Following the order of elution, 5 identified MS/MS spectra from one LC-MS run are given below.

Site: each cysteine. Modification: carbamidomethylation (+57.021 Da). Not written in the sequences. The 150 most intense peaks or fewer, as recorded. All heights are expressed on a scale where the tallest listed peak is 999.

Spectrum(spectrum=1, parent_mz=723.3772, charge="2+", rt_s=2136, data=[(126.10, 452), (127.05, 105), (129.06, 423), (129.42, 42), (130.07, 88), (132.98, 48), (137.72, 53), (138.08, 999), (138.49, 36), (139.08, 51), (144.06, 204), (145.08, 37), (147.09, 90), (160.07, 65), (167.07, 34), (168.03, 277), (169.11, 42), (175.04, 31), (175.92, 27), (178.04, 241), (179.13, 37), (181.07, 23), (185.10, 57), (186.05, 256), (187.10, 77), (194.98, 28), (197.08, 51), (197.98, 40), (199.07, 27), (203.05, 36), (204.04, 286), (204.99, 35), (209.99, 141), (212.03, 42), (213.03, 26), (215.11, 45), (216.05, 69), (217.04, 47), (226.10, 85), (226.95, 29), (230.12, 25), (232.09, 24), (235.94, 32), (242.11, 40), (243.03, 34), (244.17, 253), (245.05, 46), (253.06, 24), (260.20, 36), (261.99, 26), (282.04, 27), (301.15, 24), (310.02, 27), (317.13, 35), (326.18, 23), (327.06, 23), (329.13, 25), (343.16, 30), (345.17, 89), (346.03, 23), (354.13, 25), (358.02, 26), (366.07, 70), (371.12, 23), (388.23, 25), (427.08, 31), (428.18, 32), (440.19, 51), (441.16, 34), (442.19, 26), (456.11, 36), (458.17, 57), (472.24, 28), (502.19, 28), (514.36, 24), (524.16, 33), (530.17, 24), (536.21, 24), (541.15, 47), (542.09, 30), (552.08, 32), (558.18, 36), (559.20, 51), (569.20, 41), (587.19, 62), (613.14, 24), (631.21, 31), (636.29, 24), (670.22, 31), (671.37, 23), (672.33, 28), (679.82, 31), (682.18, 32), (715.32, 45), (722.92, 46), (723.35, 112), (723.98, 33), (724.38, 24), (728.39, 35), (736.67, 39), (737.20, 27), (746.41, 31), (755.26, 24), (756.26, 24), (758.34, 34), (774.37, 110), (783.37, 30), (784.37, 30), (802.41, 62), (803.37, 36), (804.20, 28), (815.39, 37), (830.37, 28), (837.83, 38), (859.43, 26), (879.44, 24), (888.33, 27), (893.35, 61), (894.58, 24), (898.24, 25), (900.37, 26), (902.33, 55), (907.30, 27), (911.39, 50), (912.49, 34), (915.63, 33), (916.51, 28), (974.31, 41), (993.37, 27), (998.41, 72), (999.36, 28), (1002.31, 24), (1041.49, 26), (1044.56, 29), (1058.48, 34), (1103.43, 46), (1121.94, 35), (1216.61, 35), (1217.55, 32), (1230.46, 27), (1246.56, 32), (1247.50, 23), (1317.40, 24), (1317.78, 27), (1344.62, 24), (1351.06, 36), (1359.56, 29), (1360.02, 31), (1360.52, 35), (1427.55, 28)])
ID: KTIEDLDENQLK (prob. 90%)
PTMs: none
Formula: C61H104N16O24
Theoretical neutral mass: 1444.7409 Da
Mass error: -0.8 ppm
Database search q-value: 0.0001
Fragment ions:
y1-H2O+	129.06
y1+	147.09
b2+	230.12
y2+	260.20
b3-NH3+	326.18
b3+	343.16
y3+	388.23
b4+	472.24
y4+	502.19
b5-H2O+	569.20
y5+	631.21
y6-H2O+	728.39
y6+	746.41
b7+	815.39
y7+	859.43
b9-NH3+	1041.49
b9+	1058.48
y9+	1103.43
y10+	1216.61
y10+ 13C	1217.55

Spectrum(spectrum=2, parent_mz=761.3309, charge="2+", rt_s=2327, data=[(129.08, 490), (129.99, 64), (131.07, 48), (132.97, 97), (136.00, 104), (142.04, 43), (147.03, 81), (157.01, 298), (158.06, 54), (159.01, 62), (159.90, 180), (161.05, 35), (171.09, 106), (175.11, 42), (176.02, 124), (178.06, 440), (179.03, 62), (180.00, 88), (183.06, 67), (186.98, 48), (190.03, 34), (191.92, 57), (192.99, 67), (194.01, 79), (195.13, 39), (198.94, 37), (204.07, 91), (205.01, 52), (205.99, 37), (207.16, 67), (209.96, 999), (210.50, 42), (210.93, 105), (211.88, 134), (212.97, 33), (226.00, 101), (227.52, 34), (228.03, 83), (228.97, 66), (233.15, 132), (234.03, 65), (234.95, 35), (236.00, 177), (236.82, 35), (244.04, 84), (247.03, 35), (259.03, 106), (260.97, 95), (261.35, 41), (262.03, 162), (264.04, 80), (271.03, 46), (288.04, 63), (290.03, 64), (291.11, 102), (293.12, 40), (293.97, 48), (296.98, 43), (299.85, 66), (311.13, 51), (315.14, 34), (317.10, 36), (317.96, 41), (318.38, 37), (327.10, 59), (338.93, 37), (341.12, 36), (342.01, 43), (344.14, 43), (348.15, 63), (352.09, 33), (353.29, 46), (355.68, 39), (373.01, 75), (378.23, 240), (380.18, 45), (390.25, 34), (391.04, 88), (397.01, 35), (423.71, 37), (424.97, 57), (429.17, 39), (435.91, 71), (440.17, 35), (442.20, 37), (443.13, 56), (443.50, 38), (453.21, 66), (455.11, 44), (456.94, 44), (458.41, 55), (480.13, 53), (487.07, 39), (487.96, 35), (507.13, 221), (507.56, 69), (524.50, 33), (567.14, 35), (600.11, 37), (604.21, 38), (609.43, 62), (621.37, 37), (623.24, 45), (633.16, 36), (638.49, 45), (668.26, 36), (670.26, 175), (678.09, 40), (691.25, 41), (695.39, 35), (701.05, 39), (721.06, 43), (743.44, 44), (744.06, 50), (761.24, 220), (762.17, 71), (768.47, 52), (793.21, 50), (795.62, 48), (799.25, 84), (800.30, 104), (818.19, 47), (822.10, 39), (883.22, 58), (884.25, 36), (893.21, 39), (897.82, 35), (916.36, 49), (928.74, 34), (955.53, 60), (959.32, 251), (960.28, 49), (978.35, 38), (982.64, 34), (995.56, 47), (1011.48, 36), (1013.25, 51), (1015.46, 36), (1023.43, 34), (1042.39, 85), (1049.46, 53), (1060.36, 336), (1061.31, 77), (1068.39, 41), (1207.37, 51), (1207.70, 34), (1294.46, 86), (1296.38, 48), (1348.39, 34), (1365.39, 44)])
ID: GVASFTCEYESSGK (prob. 99%)
PTMs: only the fixed ones
Formula: C64H96N16O25S
Theoretical neutral mass: 1520.6453 Da
Mass error: +1.3 ppm
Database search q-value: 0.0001
Fragment ions:
a2+	129.08
imm(Y)	136.00
y1+	147.03
b2+	157.01
y2+	204.07
b3-H2O+	209.96
b3+	228.03
y3+	291.11
b4+	315.14
y4+	378.23
y5+	507.13
y6+	670.26
y7+	799.25
y8+	959.32
y8+ 13C	960.28
b9+	1015.46
y9-H2O+	1042.39
y9+	1060.36
y9+ 13C	1061.31
y10+	1207.37
y11+	1294.46

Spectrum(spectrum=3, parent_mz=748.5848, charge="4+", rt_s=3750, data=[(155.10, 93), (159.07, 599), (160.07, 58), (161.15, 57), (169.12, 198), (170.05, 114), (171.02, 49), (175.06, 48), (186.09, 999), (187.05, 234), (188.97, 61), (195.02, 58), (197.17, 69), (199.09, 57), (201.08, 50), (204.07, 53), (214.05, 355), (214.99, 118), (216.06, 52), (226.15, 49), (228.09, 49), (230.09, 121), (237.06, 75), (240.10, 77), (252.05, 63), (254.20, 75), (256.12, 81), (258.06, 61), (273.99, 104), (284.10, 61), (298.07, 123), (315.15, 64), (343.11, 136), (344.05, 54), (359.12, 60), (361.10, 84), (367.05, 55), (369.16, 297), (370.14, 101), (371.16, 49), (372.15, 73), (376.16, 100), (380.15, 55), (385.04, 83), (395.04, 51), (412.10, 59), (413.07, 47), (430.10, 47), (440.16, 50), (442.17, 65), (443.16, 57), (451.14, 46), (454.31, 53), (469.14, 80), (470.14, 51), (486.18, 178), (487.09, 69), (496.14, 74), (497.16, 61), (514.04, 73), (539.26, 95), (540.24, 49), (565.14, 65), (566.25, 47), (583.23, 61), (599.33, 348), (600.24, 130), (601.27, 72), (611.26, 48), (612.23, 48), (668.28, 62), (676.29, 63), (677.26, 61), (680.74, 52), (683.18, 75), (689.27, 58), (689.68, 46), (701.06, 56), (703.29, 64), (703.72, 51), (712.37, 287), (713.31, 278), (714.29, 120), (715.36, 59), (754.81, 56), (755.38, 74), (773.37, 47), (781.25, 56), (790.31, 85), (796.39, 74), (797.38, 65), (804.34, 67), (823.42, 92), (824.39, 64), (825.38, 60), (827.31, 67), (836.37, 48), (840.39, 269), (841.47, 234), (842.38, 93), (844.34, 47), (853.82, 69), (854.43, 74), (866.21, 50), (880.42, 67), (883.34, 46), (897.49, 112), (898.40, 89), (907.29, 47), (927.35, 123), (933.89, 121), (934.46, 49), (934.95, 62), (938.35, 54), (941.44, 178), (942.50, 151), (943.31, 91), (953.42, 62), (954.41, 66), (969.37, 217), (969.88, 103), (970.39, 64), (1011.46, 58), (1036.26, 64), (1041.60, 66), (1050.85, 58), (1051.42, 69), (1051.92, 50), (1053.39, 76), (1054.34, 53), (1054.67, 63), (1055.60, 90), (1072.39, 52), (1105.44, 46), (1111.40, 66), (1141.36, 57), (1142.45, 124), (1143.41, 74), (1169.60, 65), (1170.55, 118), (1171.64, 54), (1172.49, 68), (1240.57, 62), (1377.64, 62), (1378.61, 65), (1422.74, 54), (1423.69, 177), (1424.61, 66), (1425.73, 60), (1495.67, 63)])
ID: SSWQEGDTYACVVMHEALHNHYTQK (prob. 99%)
PTMs: only the fixed ones
Formula: C129H187N37O42S2
Theoretical neutral mass: 2990.3076 Da
Mass error: +0.8 ppm
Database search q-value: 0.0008
Fragment ions:
imm(W)	159.07
b2+	175.06
b3-H2O+	343.11
b3+	361.10
y3+	376.16
y4+	539.26
y5+	676.29
y6+ or b7+	790.31
y7+	927.35
y15++	933.89
y16++	969.37
y10+	1240.57
y11+	1377.64
y11+ 13C	1378.61

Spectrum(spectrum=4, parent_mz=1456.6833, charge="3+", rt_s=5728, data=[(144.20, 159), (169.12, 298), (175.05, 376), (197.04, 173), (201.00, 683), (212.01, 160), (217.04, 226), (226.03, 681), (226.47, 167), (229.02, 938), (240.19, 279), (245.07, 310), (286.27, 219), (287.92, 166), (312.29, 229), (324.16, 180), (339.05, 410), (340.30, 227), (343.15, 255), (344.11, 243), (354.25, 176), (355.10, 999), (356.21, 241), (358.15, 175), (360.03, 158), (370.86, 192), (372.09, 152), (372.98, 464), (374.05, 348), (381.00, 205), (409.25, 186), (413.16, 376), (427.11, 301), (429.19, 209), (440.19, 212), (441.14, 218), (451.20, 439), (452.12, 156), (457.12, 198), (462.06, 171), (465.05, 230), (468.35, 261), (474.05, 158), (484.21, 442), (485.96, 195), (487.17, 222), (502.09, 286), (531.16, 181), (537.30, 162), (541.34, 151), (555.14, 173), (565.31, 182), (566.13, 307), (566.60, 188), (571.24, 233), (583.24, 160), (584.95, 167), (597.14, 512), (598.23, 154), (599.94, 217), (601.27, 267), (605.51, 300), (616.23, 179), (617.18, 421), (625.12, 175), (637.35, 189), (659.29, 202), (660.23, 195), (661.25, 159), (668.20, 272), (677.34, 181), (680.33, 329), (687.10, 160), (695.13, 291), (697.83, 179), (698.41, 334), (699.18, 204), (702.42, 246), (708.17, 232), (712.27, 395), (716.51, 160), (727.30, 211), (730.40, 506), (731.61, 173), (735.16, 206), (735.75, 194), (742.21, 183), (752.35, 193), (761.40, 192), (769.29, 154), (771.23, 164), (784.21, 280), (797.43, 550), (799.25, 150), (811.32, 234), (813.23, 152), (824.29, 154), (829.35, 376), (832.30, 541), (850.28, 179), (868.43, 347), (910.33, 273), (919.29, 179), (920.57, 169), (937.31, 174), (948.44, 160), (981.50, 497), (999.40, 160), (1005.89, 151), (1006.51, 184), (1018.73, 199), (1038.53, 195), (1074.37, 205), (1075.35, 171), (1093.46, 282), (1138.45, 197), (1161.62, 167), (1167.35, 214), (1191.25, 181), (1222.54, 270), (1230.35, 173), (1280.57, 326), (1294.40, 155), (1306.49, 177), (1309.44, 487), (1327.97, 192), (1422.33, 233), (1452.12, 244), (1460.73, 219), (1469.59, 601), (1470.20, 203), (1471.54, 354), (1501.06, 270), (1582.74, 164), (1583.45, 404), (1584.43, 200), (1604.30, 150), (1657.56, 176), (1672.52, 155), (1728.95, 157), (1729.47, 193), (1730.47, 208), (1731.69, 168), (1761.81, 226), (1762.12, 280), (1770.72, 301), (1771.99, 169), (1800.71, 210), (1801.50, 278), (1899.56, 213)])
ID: DLGSIDEVPQISLEEALSSQEVEVAFICSESSSHEDYIR (prob. 99%)
PTMs: only the fixed ones
Formula: C186H291N47O72S
Theoretical neutral mass: 4367.0275 Da
Mass error: +0.1 ppm
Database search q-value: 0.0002
Fragment ions:
y1+	175.05
a2+	201.00
y3++	226.03
b2+	229.02
b4-H2O+	355.10
b4-H2O+ 13C	356.21
b4+	372.98
y3+	451.20
y3+ 13C	452.12
y4+	566.13
b6-H2O+	583.24
b6+	601.27
y5+	695.13
b7-H2O+	712.27
b7+	730.40
b8-H2O+	811.32
b8+	829.35
y6+	832.30
y7+	919.29
y8+	1006.51
y9+	1093.46
b22-H2O++	1161.62
y10+	1222.54
y11+	1309.44
y12+	1469.59
y26++	1501.06
y13+	1582.74
y31++	1770.72
y15+	1800.71

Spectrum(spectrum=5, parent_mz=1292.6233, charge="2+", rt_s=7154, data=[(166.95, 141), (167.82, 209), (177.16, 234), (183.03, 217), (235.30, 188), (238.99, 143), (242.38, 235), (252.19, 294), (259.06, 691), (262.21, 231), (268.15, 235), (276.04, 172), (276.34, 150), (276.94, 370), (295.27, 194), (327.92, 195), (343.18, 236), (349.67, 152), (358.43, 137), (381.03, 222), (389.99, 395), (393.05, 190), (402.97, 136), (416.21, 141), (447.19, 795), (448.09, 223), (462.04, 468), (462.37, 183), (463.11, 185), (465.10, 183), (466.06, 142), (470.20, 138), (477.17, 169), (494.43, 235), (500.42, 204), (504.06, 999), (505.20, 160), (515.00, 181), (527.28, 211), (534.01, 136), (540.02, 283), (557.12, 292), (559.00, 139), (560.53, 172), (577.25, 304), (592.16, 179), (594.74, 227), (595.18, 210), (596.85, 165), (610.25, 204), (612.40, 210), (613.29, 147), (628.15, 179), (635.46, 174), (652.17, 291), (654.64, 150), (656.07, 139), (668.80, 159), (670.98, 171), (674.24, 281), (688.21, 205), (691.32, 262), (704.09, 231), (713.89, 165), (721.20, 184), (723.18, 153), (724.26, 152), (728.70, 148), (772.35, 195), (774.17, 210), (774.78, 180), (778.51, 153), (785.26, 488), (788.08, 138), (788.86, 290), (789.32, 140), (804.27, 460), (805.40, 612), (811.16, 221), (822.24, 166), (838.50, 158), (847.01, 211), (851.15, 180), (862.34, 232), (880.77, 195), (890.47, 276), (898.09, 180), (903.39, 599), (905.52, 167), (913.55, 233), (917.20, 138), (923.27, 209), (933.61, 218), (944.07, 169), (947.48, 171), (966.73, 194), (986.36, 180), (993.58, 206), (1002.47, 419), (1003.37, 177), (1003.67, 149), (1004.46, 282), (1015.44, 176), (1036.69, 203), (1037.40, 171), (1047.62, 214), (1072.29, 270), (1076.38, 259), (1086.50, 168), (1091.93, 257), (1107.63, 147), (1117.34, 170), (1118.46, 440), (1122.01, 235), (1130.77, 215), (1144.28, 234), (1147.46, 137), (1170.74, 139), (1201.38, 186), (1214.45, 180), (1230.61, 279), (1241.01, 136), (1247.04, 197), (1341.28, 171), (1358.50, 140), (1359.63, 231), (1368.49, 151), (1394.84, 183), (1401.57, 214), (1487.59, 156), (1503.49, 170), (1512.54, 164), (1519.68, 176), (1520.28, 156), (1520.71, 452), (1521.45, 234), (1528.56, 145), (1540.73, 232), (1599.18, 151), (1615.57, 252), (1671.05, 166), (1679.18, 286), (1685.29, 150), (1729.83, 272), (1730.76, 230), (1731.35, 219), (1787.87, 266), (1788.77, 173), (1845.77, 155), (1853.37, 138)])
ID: [+42.0106]-SFLGGFFGPICEIDVVLNDGETR (prob. 99%)
PTMs: acetylation on the N-terminus
Formula: C116H174N28O37S
Theoretical neutral mass: 2583.2315 Da
Mass error: +0.2 ppm
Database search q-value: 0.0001
Fragment ions:
b2-H2O+	259.06
y2+	276.04
b2+	276.94
b3+	389.99
b4+	447.19
b4+ 13C	448.09
y4+	462.04
b5+	504.06
b5+ 13C	505.20
y5+	577.25
y6-NH3+	674.24
y6+	691.32
y7+	804.27
y8+	903.39
y9+	1002.47
y9+ 13C	1003.37
y10+	1117.34
y11+	1230.61
y12+	1359.63
y13+	1519.68
y15+	1729.83
y15+ 13C	1730.76

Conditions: The digest was prepared with trypsin. Note that fragmentation was by HCD. Low-resolution MS/MS; allow 0.5 m/z on fragment masses.